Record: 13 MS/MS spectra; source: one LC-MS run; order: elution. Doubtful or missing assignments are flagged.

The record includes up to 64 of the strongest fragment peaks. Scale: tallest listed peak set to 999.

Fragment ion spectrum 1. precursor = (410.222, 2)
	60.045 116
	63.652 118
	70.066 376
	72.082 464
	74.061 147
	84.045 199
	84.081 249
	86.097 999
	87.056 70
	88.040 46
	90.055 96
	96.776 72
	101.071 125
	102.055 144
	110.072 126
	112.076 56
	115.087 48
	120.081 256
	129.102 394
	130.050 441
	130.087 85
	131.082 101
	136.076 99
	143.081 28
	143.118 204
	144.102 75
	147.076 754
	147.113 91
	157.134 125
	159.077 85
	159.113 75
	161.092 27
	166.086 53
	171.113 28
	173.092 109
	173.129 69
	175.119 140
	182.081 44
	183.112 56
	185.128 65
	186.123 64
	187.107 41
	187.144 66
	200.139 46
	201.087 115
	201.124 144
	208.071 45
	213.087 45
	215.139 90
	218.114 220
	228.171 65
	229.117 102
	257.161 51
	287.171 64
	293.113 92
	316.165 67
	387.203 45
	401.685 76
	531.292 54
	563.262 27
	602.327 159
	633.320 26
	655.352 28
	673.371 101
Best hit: KGTPFAAQ
Match probability: 0.95
Other candidates: n/a
Calculated mass: 818.4287 Da; Bonds covered: 5 of 7
What each peak is: 147.076: y1; 218.114: y2; 186.123: b2; 287.171: b3; 531.292: b5; 602.327: b6; 673.371: b7; 130.050: y1-17; 201.087: y2-17; 655.352: b7-18; 316.165: int(PFA); 387.203: int(PFAA); 70.066: immonium P; 74.061: immonium T; 84.045: immonium Q-17; 84.081: immonium K-17; 101.071: immonium Q; 120.081: immonium F

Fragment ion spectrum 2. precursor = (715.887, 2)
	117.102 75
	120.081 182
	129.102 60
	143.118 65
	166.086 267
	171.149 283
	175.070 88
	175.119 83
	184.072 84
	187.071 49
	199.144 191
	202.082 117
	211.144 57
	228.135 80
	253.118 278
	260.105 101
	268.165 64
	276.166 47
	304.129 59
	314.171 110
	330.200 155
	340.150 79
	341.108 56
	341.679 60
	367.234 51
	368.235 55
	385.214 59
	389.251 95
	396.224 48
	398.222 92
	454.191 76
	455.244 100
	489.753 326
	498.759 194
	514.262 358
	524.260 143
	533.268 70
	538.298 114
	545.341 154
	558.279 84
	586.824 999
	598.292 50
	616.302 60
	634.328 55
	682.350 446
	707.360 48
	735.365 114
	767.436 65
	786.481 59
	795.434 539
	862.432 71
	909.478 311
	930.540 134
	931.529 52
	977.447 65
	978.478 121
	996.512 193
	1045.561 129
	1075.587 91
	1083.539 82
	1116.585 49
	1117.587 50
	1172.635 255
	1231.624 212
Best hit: VVDADGTQLGVISR via the M+1 peak
Match probability: 0.80
Other candidates: anything else (0.20)
What each peak is: 175.119: y1; 930.540: y9; 1045.561: y10; 1116.585: y11; 1231.624: y12; 199.144: b2; 314.171: b3; 385.214: b4; 171.149: a2; 1117.587: y11 isotope

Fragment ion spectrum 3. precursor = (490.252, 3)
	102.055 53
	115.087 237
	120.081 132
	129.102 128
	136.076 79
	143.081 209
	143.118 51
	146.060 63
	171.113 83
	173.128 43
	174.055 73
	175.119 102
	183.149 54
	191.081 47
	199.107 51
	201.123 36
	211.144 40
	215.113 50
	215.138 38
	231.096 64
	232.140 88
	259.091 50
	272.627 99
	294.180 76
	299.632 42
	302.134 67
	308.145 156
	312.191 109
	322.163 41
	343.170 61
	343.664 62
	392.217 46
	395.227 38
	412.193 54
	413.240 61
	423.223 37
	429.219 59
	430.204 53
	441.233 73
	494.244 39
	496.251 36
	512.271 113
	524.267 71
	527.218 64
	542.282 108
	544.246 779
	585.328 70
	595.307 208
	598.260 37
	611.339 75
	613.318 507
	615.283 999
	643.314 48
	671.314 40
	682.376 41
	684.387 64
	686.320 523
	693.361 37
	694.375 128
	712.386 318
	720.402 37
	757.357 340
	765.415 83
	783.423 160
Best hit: TPLTEAVAAADS(-h2o)QGR
Match probability: 0.85
Other candidates: anything else (0.15)
Calculated mass: 1467.7318 Da; Bonds covered: 12 of 14
What each peak is: 175.119: y1; 232.140: y2; 429.219: y4; 215.113: y4^2+; 544.246: y5; 272.627: y5^2+; 615.283: y6; 308.145: y6^2+; 686.320: y7; 343.664: y7^2+; 757.357: y8; 199.107: b2; 312.191: b3; 413.240: b4; 542.282: b5; 613.318: b6; 712.386: b7; 783.423: b8; 343.170: y3-17; 412.193: y4-17; 527.218: y5-17; 598.260: y6-17; 299.632: y6-17^2+; 294.180: b3-18; 395.227: b4-18; 524.267: b5-18; 595.307: b6-18; 694.375: b7-18; 765.415: b8-18; 171.113: a2; 684.387: a7; 115.087: int(AA-28); 143.081: int(AA); 183.149: int(PL-28); 211.144: int(PL); 215.138: int(LT); 231.096: int(TE); 302.134: int(TEA); 441.233: int(PLTE); 512.271: int(PLTEA); 611.339: int(PLTEAV); 102.055: immonium E

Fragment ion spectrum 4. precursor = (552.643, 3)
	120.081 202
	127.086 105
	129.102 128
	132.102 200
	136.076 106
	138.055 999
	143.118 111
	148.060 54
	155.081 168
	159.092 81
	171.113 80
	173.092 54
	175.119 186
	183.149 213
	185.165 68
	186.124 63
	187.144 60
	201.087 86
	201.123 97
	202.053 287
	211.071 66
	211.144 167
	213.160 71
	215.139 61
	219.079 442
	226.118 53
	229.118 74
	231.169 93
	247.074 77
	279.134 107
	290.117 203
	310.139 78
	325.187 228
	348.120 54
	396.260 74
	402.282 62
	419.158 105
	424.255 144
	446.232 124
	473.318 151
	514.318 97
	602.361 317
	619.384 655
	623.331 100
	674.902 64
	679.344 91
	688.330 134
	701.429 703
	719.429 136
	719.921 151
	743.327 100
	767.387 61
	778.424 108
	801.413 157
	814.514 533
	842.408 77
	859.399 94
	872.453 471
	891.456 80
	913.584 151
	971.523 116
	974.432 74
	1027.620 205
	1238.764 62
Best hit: SMAEPLNVIVEAVKR
Match probability: 0.99
Other candidates: n/a
Calculated mass: 1654.9076 Da; Bonds covered: 11 of 14
What each peak is: 175.119: y1; 402.282: y3; 473.318: y4; 602.361: y5; 701.429: y6; 814.514: y7; 913.584: y8; 1027.620: y9; 514.318: y9^2+; 619.384: y11^2+; 719.429: y13^2+; 219.079: b2; 290.117: b3; 419.158: b4; 842.408: b8; 674.902: y12-18^2+; 325.187: int(PLN); 424.255: int(PLNV)

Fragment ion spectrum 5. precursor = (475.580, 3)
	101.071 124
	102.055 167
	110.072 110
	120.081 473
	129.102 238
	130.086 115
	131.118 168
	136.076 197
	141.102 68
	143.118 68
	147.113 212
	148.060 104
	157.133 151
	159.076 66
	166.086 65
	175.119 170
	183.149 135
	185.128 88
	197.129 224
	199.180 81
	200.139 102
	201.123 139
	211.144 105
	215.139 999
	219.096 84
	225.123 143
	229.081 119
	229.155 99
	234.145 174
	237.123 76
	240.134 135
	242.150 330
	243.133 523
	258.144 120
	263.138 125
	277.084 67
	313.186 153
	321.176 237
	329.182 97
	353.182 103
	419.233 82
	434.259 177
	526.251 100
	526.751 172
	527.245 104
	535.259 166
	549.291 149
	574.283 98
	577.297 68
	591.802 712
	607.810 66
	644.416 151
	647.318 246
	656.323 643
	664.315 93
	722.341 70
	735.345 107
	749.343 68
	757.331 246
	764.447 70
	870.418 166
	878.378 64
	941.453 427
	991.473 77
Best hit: LEIQALADDVTSK with a sodium ion in place of a proton (+21.982 Da); the site is not settled
Match probability: 0.90
Other candidates: n/a
What each peak is: 147.113: y1; 234.145: y2; 434.259: y4; 549.291: y5; 757.331: y7; 870.418: y8; 941.453: y9; 535.259: y10^2+; 591.802: y11^2+; 656.323: y12^2+; 243.133: b2; 991.473: b9; 129.102: y1-18; 130.086: y1-17; 526.251: y10-18^2+; 526.751: y10-17^2+; 647.318: y12-18^2+; 225.123: b2-18; 215.139: a2; 157.133: int(AL-28); 185.128: int(AL); 201.123: int(VT); 242.150: int(IQ); 313.186: int(IQA); 101.071: immonium Q; 102.055: immonium E

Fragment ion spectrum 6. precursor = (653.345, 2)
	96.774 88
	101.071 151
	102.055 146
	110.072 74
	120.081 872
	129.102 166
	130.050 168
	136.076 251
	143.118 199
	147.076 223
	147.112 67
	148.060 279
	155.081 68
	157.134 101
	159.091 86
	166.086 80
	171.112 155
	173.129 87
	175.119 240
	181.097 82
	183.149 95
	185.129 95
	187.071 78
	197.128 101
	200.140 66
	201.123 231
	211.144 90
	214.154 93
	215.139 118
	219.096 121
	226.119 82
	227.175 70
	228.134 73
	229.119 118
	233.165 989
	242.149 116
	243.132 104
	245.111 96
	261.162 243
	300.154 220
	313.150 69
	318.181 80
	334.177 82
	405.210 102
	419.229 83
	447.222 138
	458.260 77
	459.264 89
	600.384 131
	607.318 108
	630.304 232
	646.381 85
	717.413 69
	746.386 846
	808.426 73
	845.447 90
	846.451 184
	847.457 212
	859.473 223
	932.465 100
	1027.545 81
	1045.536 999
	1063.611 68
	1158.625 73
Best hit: FIGELPLMTER
Match probability: 0.99
Other candidates: n/a
Calculated mass: 1304.6799 Da; Bonds covered: 7 of 10
What each peak is: 175.119: y1; 405.210: y3; 746.386: y6; 859.473: y7; 1045.536: y9; 1158.625: y10; 261.162: b2; 318.181: b3; 447.222: b4; 233.165: a2; 419.229: a4; 143.118: int(IG-28); 171.112: int(IG); 183.149: int(LP-28); 187.071: int(GE); 211.144: int(LP); 215.139: int(EL-28); 243.132: int(EL); 300.154: int(IGE); 102.055: immonium E; 120.081: immonium F

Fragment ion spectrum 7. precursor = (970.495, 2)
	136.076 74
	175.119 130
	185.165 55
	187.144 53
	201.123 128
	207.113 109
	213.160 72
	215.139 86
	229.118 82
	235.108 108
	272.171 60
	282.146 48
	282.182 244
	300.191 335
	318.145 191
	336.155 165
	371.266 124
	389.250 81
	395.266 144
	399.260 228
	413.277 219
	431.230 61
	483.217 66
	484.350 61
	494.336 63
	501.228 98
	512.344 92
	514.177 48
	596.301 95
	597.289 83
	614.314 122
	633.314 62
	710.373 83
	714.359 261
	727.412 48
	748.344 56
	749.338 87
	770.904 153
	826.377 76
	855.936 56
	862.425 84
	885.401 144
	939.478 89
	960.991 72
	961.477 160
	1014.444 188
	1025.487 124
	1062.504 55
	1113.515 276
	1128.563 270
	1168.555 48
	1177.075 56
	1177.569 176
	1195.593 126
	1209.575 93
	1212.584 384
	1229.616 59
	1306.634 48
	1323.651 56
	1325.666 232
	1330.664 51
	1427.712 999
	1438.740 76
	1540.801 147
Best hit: DLGNTLIVVEHDEDTIR via the M+1 peak
Match probability: 0.99
Other candidates: n/a
Calculated mass: 1937.9694 Da; Bonds covered: 11 of 16
What each peak is: 175.119: y1; 389.250: y3; 633.314: y5; 748.344: y6; 885.401: y7; 1014.444: y8; 1113.515: y9; 1212.584: y10; 1325.666: y11; 1438.740: y12; 855.936: y15^2+; 229.118: b2; 501.228: b5; 614.314: b6; 483.217: b5-18; 596.301: b6-18; 597.289: b6-17; 710.373: b7-17; 201.123: a2; 960.991: precursor-18^2+; 961.477: precursor-17^2+

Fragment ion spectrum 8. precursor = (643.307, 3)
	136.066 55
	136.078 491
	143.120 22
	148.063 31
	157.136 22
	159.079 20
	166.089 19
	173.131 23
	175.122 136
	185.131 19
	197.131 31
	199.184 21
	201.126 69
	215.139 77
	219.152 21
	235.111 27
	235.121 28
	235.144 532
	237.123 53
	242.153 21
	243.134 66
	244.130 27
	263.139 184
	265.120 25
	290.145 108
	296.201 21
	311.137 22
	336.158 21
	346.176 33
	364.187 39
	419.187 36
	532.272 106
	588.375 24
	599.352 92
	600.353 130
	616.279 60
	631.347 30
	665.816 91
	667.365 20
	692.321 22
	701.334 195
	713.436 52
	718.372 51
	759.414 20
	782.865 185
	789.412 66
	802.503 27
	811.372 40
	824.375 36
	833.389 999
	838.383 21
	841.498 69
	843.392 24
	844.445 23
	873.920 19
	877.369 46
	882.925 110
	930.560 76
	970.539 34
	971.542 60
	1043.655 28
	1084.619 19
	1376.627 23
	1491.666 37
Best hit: YVTYAVFTGDASILDDR, carrying a sodium ion in place of a proton (+21.982 Da) at an undetermined site
Match probability: 0.90
Other candidates: n/a
What each peak is: 290.145: y2; 718.372: y6; 789.412: y7; 616.279: y11^2+; 665.816: y12^2+; 701.334: y13^2+; 782.865: y14^2+; 833.389: y15^2+; 882.925: y16^2+; 263.139: b2; 364.187: b3; 873.920: y16-18^2+; 346.176: b3-18; 235.144: a2; 237.123: int(TY-28); 265.120: int(TY); 336.158: int(TYA); 136.078: immonium Y

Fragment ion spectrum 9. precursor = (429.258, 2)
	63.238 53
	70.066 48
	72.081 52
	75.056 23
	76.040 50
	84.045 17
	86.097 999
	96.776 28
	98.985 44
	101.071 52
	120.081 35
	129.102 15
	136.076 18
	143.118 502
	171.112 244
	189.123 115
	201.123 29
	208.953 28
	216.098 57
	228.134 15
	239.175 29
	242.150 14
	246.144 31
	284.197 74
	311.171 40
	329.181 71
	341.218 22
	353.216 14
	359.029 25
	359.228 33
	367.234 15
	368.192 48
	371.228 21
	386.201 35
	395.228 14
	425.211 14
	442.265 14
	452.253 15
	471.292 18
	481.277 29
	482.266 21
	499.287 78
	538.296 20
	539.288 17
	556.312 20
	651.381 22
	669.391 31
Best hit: GILSQIGLG
Match probability: 0.99
Other candidates: n/a
Calculated mass: 856.5018 Da; Bonds covered: 7 of 8
What each peak is: 76.040: y1; 189.123: y2; 246.144: y3; 359.228: y4; 171.112: b2; 284.197: b3; 371.228: b4; 499.287: b5; 669.391: b7; 228.134: y3-18; 341.218: y4-18; 556.312: y6-18; 353.216: b4-18; 481.277: b5-18; 651.381: b7-18; 143.118: a2; 471.292: a5; 201.123: int(LS); 216.098: int(SQ); 242.150: int(QI); 311.171: int(LSQ-18); 329.181: int(LSQ); 386.201: int(SQIG); 442.265: int(ILSQ); 84.045: immonium Q-17; 86.097: immonium L/I; 101.071: immonium Q

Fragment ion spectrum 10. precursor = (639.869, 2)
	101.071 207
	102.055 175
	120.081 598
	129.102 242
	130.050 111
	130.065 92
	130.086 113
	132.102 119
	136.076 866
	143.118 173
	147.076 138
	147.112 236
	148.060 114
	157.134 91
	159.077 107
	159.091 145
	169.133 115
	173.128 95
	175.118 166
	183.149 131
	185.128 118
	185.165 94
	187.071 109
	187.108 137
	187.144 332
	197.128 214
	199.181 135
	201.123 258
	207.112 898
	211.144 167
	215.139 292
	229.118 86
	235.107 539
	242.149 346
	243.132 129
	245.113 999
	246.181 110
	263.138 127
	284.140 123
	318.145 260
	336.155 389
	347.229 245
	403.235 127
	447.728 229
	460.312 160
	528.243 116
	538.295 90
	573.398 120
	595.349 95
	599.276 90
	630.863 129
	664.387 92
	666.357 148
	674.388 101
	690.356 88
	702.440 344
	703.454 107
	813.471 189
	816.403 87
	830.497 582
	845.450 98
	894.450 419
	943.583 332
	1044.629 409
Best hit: AYTLQELLTVK
Match probability: 0.99
Other candidates: n/a
Calculated mass: 1277.7231 Da; Bonds covered: 9 of 10
What each peak is: 147.112: y1; 246.181: y2; 347.229: y3; 460.312: y4; 573.398: y5; 702.440: y6; 830.497: y7; 943.583: y8; 1044.629: y9; 235.107: b2; 336.155: b3; 129.102: y1-18; 130.086: y1-17; 813.471: y7-17; 595.349: y10-18^2+; 318.145: b3-18; 207.112: a2; 630.863: precursor-18^2+; 173.128: int(TV-28); 187.144: int(TL-28); 197.128: int(TL-18); 201.123: int(TV); 215.139: int(TL); 242.149: int(LQ); 243.132: int(EL); 101.071: immonium Q; 102.055: immonium E; 136.076: immonium Y

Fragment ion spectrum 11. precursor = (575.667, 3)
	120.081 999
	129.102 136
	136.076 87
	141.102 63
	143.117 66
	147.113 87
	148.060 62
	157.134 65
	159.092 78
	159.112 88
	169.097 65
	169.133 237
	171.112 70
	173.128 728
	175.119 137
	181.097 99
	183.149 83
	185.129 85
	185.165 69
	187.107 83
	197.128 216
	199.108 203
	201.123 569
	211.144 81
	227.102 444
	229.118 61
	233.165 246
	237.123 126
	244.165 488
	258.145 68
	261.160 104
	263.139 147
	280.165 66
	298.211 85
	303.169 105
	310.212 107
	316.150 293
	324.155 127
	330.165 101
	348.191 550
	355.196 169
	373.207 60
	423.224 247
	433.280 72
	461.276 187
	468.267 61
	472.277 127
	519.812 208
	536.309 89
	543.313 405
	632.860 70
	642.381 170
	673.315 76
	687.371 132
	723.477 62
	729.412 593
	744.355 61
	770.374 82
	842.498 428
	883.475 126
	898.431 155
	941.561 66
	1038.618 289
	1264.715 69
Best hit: SLFIPEPVISVAVEPK
Match probability: 0.99
Other candidates: n/a
Calculated mass: 1723.9760 Da; Bonds covered: 13 of 15
What each peak is: 147.113: y1; 244.165: y2; 373.207: y3; 187.107: y3^2+; 472.277: y4; 543.313: y5; 642.381: y6; 729.412: y7; 842.498: y8; 941.561: y9; 1038.618: y10; 519.812: y10^2+; 1264.715: y12; 632.860: y12^2+; 201.123: b2; 348.191: b3; 461.276: b4; 687.371: b6; 129.102: y1-18; 355.196: y3-18; 173.128: a2; 433.280: a4; 143.117: int(VA-28); 169.133: int(PV-28); 171.112: int(VA); 183.149: int(IP-28); 197.128: int(PV); 199.108: int(PE-28); 211.144: int(IP); 227.102: int(PE); 229.118: int(VE); 233.165: int(LF-28); 258.145: int(SVA); 261.160: int(LF); 310.212: int(PVI); 324.155: int(PEP); 423.224: int(PEPV); 536.309: int(PEPVI); 120.081: immonium F

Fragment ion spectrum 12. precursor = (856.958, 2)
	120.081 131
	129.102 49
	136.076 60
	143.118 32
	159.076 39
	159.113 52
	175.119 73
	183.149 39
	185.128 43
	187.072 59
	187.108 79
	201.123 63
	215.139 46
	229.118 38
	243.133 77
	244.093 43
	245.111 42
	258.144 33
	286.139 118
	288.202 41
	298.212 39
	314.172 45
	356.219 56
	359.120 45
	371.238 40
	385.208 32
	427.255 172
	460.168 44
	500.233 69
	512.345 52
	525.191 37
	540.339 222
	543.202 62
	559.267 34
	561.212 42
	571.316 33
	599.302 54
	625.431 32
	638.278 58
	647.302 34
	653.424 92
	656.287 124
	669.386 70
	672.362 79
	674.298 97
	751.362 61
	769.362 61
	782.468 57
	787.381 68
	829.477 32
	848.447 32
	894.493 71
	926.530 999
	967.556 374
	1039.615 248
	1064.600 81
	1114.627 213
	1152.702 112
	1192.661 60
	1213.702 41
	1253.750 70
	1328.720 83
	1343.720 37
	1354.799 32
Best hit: DAGDTTLLPGELIELR
Match probability: 0.99
Other candidates: n/a
Calculated mass: 1711.8992 Da; Bonds covered: 10 of 15
What each peak is: 175.119: y1; 288.202: y2; 829.477: y7; 926.530: y8; 1039.615: y9; 1152.702: y10; 1253.750: y11; 1354.799: y12; 187.072: b2; 244.093: b3; 359.120: b4; 460.168: b5; 561.212: b6; 674.298: b7; 787.381: b8; 669.386: y12-17^2+; 543.202: b6-18; 656.287: b7-18; 159.076: a2; 848.447: precursor-17^2+; 215.139: int(TL); 243.133: int(EL); 356.219: int(ELI)

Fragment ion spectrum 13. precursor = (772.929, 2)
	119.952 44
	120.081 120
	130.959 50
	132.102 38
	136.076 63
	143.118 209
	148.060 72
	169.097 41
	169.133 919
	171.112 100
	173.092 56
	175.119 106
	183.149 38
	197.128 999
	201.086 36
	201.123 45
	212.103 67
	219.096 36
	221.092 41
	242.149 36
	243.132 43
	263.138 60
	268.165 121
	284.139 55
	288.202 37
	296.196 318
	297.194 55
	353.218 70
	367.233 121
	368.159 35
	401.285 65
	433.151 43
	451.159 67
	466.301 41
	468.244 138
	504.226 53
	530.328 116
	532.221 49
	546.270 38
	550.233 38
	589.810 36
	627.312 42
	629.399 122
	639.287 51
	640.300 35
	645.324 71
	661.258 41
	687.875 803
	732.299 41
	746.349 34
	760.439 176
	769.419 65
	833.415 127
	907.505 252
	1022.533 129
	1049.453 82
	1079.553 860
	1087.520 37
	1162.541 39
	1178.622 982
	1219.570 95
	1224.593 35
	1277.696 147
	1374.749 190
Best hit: AVPVVGDFMVELLR
Match probability: 0.99
Other candidates: n/a
Calculated mass: 1543.8432 Da; Bonds covered: 12 of 13
What each peak is: 175.119: y1; 288.202: y2; 401.285: y3; 530.328: y4; 629.399: y5; 760.439: y6; 907.505: y7; 1022.533: y8; 1079.553: y9; 1178.622: y10; 589.810: y10^2+; 1277.696: y11; 1374.749: y12; 687.875: y12^2+; 171.112: b2; 268.165: b3; 367.233: b4; 466.301: b5; 143.118: a2; 169.133: int(VP-28); 197.128: int(VP); 243.132: int(EL); 296.196: int(VPV); 353.218: int(PVVG); 468.244: int(PVVGD); 120.081: immonium F

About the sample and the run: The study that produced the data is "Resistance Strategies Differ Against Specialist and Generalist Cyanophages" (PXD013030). Conditions of this sample: organism: Synechococcus; treatment: cyanophage infection. The digestion used trypsin. Data were collected with HCD fragmentation on Q Exactive.